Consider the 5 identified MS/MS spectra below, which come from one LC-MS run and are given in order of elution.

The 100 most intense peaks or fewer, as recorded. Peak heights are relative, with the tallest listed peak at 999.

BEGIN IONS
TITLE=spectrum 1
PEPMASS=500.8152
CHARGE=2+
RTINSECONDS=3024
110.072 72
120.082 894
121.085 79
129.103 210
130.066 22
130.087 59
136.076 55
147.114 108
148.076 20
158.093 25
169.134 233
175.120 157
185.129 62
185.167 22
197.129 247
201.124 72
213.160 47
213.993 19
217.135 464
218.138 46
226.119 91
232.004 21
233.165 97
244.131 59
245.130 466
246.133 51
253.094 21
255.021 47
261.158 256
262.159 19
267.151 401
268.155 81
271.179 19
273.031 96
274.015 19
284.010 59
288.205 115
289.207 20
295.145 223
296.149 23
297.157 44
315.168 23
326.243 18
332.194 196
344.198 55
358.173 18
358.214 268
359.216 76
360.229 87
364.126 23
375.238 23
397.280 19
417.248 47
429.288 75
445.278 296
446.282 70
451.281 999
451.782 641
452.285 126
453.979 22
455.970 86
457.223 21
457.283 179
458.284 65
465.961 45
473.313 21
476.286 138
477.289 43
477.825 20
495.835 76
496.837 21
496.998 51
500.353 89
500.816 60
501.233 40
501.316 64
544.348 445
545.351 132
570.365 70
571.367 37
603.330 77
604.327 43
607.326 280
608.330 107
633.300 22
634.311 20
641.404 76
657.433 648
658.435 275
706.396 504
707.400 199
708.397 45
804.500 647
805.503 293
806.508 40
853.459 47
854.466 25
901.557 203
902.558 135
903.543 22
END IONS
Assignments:
147.114,y1 +K
261.158,y2 +N
332.194,y3 +A
445.278,y4 +L
544.348,y5 +V
657.433,y6 +L
804.500,y7 +F
901.557,y8 +P
451.281,y8²⁺
197.129,b2 +VP
344.198,b3 +F
457.283,b4 +L
129.103,y1-H2O
130.087,y1-NH3
244.131,y2-NH3
315.168,y3-NH3
169.134,a2
429.288,a4
500.816,prec²⁺
185.129,int(LA)
185.167,int(LV-CO)
213.160,int(LV)
217.135,int(PF-CO)
245.130,int(PF)
326.243,int(LVL)
358.214,int(PFL)
360.229,int(FLV)
397.280,int(LVLA)
473.313,int(FLVL)
570.365,int(PFLVL)
641.404,int(PFLVLA)
120.082,immonium F
121.085,immonium F M+1
218.138,int(PF-CO) M+1
246.133,int(PF) M+1
262.159,y2 M+1
359.216,int(PFL) M+1
446.282,y4 M+1
451.782,y8²⁺ M+1
452.285,y8²⁺ M+2
458.284,b4 M+1
501.316,prec²⁺ M+1
545.351,y5 M+1
571.367,int(PFLVL) M+1
658.435,y6 M+1
805.503,y7 M+1
806.508,y7 M+2
902.558,y8 M+1
Suggested sequence: VPFLVLANK [very high]
PTMs: none

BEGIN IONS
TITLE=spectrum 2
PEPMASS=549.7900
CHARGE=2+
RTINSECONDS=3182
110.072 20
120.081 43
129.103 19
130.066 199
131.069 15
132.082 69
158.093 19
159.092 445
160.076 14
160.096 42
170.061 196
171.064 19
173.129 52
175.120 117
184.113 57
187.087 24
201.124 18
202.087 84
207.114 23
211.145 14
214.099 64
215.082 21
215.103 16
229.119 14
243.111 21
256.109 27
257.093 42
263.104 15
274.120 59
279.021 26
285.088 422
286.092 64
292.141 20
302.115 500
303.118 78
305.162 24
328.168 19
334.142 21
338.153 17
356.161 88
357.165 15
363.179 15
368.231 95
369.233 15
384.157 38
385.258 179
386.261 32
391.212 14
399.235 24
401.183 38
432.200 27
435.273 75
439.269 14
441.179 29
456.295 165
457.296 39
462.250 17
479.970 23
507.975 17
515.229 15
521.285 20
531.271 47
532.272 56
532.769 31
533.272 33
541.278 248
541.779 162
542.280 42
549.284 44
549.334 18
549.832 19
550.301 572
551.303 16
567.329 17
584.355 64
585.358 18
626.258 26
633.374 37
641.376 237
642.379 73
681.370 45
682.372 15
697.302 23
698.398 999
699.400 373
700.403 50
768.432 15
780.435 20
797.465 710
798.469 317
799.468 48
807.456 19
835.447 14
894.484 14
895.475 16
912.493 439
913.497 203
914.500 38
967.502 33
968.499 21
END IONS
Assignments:
175.120,y1 +R
385.258,y3 +PL
456.295,y4 +A
584.355,y5 +Q
641.376,y6 +G
698.398,y7 +G
797.465,y8 +V
399.235,y8²⁺
912.493,y9 +D
302.115,b2 +WD
401.183,b3 +V
515.229,b5 +GG
158.093,y1-NH3
368.231,y3-NH3
439.269,y4-NH3
567.329,y5-NH3
681.370,y7-NH3
780.435,y8-NH3
894.484,y9-H2O
895.475,y9-NH3
626.258,b6-NH3
697.302,b7-NH3
274.120,a2
541.278,prec-NH3²⁺
211.145,int(PL)
215.103,int(DV)
243.111,int(GGQ)
159.092,immonium W
160.096,immonium W M+1
303.118,b2 M+1
369.233,y3-NH3 M+1
386.261,y3 M+1
457.296,y4 M+1
541.779,prec-NH3²⁺ M+1
542.280,prec-NH3²⁺ M+2
585.358,y5 M+1
642.379,y6 M+1
682.372,y7-NH3 M+1
699.400,y7 M+1
700.403,y7 M+2
798.469,y8 M+1
799.468,y8 M+2
913.497,y9 M+1
914.500,y9 M+2
Suggested sequence: WDVGGQAPLR [very high]
PTMs: none

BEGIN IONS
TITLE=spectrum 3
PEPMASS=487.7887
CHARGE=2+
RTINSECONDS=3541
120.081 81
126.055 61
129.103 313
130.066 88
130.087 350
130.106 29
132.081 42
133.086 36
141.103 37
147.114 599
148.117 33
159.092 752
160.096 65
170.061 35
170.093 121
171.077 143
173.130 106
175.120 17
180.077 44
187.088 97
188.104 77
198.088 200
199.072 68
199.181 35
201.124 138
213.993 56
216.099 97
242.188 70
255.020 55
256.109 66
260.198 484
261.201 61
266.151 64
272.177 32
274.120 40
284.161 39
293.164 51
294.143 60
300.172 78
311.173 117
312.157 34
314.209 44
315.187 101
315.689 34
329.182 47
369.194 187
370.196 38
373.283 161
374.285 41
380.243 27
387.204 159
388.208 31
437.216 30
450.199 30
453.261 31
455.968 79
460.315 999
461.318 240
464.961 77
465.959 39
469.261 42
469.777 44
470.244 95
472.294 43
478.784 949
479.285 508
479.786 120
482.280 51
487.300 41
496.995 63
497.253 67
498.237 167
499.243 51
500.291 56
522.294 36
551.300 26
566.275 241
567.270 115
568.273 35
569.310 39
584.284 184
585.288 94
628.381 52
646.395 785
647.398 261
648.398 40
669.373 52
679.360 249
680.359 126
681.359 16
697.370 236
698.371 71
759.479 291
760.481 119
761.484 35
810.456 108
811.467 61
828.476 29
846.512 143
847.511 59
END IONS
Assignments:
147.114,y1 +K
260.198,y2 +L
373.283,y3 +L
460.315,y4 +S
646.395,y5 +W
759.479,y6 +L
380.243,y6²⁺
846.512,y7 +S
216.099,b2 +QS
329.182,b3 +L
129.103,y1-H2O
130.087,y1-NH3
242.188,y2-H2O
628.381,y5-H2O
315.187,y5-NH3²⁺
198.088,b2-H2O
199.072,b2-NH3
311.173,b3-H2O
312.157,b3-NH3
497.253,b4-H2O
498.237,b4-NH3
584.284,b5-H2O
697.370,b6-H2O
810.456,b7-H2O
188.104,a2
478.784,prec-H2O²⁺
173.130,int(SL-CO)
201.124,int(SL)
256.109,int(WS-H2O)
272.177,int(LW-CO)
274.120,int(WS)
300.172,int(LW)
314.209,int(SLL)
369.194,int(SLW-H2O)
387.204,int(SLW)
500.291,int(LWSL)
159.092,immonium W
130.106,y1-H2O M+1
148.117,y1 M+1
160.096,immonium W M+1
261.201,y2 M+1
315.689,y5-NH3²⁺ M+1
370.196,int(SLW-H2O) M+1
374.285,y3 M+1
388.208,int(SLW) M+1
461.318,y4 M+1
479.285,prec-H2O²⁺ M+1
479.786,prec-H2O²⁺ M+2
499.243,b4-NH3 M+1
585.288,b5-H2O M+1
647.398,y5 M+1
648.398,y5 M+2
698.371,b6-H2O M+1
760.481,y6 M+1
761.484,y6 M+2
847.511,y7 M+1
Suggested sequence: QSLWSLLK [very high]
PTMs: none

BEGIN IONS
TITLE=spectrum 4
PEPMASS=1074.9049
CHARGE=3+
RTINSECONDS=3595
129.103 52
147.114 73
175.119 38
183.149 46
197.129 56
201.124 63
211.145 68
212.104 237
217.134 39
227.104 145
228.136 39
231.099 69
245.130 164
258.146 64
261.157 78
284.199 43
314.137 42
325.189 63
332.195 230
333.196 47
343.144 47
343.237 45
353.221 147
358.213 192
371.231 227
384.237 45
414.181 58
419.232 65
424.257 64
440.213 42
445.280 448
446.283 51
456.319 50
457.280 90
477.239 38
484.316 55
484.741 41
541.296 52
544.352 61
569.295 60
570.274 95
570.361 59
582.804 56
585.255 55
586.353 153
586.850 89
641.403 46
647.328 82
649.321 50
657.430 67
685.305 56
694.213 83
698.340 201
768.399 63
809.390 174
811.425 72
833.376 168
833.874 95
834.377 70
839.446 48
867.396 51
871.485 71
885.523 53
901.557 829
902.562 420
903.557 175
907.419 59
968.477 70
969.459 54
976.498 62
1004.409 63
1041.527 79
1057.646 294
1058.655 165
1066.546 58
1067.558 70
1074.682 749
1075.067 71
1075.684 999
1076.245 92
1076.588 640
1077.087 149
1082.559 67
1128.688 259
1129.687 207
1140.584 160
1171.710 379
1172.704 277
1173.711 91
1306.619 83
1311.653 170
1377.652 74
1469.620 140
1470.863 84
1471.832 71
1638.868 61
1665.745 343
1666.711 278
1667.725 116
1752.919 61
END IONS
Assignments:
147.114,y1 +K
261.157,y2 +N
332.195,y3 +A
445.280,y4 +L
544.352,y5 +V
657.430,y6 +L
901.557,y8 +PF
1057.646,y10 +GV
1128.688,y11 +A
384.237,b3 +(+43.01)-ARL
768.399,b7
839.446,b8 +A
968.477,b9 +E
484.741,b9²⁺
541.296,b10²⁺ +L
1311.653,b12 +TE
1752.919,b16
129.103,y1-H2O
582.804,b11-H2O²⁺
647.328,b12-H2O²⁺
228.136,int(AGV)
284.199,int(VLA)
314.137,int(PES)
325.189,int(AGVP)
343.144,int(PNM)
358.213,int(PFL)
414.181,int(PNMA)
440.213,int(LNDP)
457.280,int(VPFL)
570.274,int(PNMAGV)
585.255,int(PESAAE)
641.403,int(PFLVLA)
333.196,y3 M+1
446.283,y4 M+1
902.562,y8 M+1
1058.655,y10 M+1
1129.687,y11 M+1
Suggested sequence: (+43.01)-ARLPESAAELTEVLNDPNMAGVPFLVLANK [very high]
PTMs: carbamylation on the N-terminus

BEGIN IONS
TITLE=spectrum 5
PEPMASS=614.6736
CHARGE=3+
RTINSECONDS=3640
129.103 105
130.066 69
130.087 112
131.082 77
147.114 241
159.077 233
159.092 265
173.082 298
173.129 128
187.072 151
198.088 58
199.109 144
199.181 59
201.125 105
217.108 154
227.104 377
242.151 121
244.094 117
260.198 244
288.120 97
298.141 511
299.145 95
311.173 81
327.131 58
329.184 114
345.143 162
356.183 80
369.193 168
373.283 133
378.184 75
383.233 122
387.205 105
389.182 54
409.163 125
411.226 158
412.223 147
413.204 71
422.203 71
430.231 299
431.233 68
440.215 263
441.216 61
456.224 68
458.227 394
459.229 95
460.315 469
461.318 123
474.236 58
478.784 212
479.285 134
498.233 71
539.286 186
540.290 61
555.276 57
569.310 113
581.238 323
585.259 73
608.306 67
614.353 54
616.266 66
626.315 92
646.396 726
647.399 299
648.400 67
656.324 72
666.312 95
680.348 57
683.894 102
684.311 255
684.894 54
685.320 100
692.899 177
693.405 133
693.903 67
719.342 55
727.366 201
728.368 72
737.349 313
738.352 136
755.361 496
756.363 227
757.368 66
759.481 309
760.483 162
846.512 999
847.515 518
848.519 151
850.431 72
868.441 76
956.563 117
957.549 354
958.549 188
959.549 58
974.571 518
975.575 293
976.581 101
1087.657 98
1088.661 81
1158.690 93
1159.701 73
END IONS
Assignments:
147.114,y1 +K
260.198,y2 +L
373.283,y3 +L
460.315,y4 +S
646.396,y5 +W
759.481,y6 +L
846.512,y7 +S
974.571,y8 +Q
1087.657,y9 +L
1158.690,y10 +A
692.899,y12²⁺ +PE
159.077,b2 +TG
288.120,b3 +E
345.143,b4 +G
458.227,b5 +L
555.276,b6 +P
755.361,b8 +EA
868.441,b9 +L
129.103,y1-H2O
130.087,y1-NH3
956.563,y8-H2O
957.549,y8-NH3
478.784,y8-H2O²⁺
683.894,y12-H2O²⁺
327.131,b4-H2O
440.215,b5-H2O
666.312,b7-H2O
737.349,b8-H2O
850.431,b9-H2O
131.082,a2
430.231,a5
727.366,a8
173.129,int(SL-CO)
187.072,int(GE)
199.109,int(PE-CO)
201.125,int(SL)
227.104,int(PE)
242.151,int(LQ)
244.094,int(GEG)
298.141,int(PEA)
311.173,int(LQS-H2O)
329.184,int(LQS)
369.193,int(SLW-H2O)
387.205,int(SLW)
411.226,int(LPEA)
474.236,int(SLWS)
539.286,int(PEALQ)
626.315,int(PEALQS)
159.092,immonium W
299.145,int(PEA) M+1
431.233,a5 M+1
441.216,b5-H2O M+1
459.229,b5 M+1
461.318,y4 M+1
479.285,y8-H2O²⁺ M+1
540.290,int(PEALQ) M+1
647.399,y5 M+1
648.400,y5 M+2
693.405,y12²⁺ M+1
693.903,y12²⁺ M+2
728.368,a8 M+1
738.352,b8-H2O M+1
756.363,b8 M+1
757.368,b8 M+2
760.483,y6 M+1
847.515,y7 M+1
848.519,y7 M+2
958.549,y8-NH3 M+1
959.549,y8-NH3 M+2
975.575,y8 M+1
976.581,y8 M+2
1088.661,y9 M+1
1159.701,y10 M+1
Suggested sequence: TGEGLPEALQSLWSLLK [very high]
PTMs: none

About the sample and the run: The sample under study is from Homo sapiens. The spectra were recorded with HCD fragmentation.